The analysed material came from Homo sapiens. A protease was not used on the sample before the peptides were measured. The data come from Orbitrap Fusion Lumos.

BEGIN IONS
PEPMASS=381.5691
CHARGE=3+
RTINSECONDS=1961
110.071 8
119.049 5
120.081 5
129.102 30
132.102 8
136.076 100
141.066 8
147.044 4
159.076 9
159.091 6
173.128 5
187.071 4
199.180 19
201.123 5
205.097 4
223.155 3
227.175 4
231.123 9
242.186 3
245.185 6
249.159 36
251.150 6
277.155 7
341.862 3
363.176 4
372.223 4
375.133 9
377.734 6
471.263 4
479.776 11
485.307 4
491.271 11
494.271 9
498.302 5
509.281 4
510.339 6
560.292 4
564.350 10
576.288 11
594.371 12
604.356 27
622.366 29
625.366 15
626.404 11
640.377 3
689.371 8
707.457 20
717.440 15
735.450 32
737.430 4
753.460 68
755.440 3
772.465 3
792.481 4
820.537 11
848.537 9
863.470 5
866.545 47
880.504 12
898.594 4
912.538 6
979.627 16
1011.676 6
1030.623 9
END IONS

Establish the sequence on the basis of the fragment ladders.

The precursor has m/z 381.5691 and charge 3+, which gives a neutral mass of 1141.685 Da.

y ions read from the C-terminal end; the starting point is water plus a proton (19.018):
y1 132.102: +113.084 = L/I
y2 245.185: +113.083 = L/I
y4 510.339: +265.154 = a gap that fits H + K (order open)
y5 625.366: +115.027 = D
y6 753.460: +128.094 = K
y7 866.545: +113.085 = L/I
y8 979.627: +113.082 = L/I
MH+ exceeds the last y ion by 163.07, corresponding to Y

That gives YLLKD<265.154>LL; these steps do not settle the rest. Mass does not tell L from I, so L stands for either.

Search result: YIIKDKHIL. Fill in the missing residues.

KH weighs 265.154, for the gap of 265.154.
Whole peptide: calculated 1141.686 Da, measured 1141.685.

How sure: 99%
Assignments: Y immonium (136.076) | y6 (753.460) | y7 (866.545) | a2 (249.159) | y6-H2O (735.450) | y8 (979.627) | y5 (625.366) | b7-H2O (880.504) | DKHI internal (494.271) | y7-H2O (848.537) | H immonium (110.071) | y1 (132.102) | b2 (277.155) | HI internal (251.150) | y2 (245.185) | y4 (510.339) | KDKH internal (509.281) | KDK internal (372.223) | IKDK internal (485.307) | y2-H2O (227.175) | HI-CO internal (223.155) | IK internal (242.186)